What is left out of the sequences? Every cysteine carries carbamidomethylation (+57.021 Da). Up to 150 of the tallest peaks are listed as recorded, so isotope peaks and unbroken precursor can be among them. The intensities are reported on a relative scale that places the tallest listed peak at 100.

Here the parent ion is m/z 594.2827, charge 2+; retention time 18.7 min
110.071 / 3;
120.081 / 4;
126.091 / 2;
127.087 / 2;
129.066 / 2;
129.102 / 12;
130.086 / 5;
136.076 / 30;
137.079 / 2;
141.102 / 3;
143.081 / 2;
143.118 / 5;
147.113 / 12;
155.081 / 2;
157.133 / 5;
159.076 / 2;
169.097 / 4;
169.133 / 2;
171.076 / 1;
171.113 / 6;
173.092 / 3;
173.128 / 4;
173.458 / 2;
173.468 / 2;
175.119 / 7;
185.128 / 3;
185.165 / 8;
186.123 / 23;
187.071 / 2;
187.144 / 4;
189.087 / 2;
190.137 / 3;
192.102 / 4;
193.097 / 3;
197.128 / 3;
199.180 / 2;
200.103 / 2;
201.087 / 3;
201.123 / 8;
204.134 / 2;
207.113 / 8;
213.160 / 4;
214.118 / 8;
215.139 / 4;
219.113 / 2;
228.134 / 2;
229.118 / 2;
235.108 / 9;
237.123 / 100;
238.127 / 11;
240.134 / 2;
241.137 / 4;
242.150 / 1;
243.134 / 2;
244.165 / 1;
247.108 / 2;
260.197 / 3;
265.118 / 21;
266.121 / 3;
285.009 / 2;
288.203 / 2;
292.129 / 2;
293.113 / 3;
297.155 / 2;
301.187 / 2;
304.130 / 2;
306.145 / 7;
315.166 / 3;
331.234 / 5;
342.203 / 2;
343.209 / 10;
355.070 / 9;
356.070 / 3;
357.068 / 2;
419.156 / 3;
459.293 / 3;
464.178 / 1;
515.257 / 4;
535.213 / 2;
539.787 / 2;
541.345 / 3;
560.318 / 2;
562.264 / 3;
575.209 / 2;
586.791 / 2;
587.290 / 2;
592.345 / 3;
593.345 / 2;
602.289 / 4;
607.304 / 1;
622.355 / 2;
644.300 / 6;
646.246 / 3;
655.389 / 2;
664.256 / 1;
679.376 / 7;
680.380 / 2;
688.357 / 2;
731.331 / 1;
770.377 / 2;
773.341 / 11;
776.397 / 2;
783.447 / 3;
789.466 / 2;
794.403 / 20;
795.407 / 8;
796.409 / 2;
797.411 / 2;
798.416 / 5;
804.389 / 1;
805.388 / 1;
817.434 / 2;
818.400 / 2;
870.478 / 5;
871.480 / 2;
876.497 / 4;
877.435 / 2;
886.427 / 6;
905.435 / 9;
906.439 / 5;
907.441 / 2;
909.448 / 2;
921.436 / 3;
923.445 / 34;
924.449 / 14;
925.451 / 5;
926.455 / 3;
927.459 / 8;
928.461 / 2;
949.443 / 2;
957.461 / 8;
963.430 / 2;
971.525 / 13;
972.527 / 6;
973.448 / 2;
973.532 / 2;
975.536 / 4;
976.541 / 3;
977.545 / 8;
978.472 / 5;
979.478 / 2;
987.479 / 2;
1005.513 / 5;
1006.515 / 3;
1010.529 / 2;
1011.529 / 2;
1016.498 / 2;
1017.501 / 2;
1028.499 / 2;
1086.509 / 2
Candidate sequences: {"TYEN(+0.98)GYQAIK": "very high"}
Mods: deamidation on N4; Theoretical neutral mass: 1186.5506 Da; Precursor error: +0.2 ppm; Share of listed intensity explained: 45%; Observed mass: 1186.551 Da
Fragment matches:
- y1, 147.11
- y2, 260.20
- y3, 331.23
- y4, 459.29
- y5, 622.36
- y6, 679.38
- y7, 794.40
- y8, 923.45
- y9, 1086.51
- b2, 265.12
- y1-H2O, 129.10
- y1-NH3, 130.09
- y8-H2O, 905.44
- b2-H2O, 247.11
- a2, 237.12
- internal AI-CO, 157.13
- internal AI, 185.13
- internal QA, 200.10
- internal YQ, 292.13
- internal YE, 293.11
- internal N(+0.98)GYQ, 464.18
- imm Y, 136.08
- imm Y iso1, 137.08
- a2 iso1, 238.13
- b2 iso1, 266.12
- y6 iso1, 680.38
- y7 iso1, 795.41
- y7 iso2, 796.41
- y7 iso3, 797.41
- y8-H2O iso1, 906.44
- y8-H2O iso2, 907.44
- y8 iso1, 924.45
- y8 iso2, 925.45
- y8 iso3, 926.46

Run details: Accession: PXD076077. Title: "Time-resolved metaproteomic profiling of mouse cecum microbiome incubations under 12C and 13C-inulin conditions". For digestion, trypsin was used. Instrument = Orbitrap Fusion; fragmentation = HCD.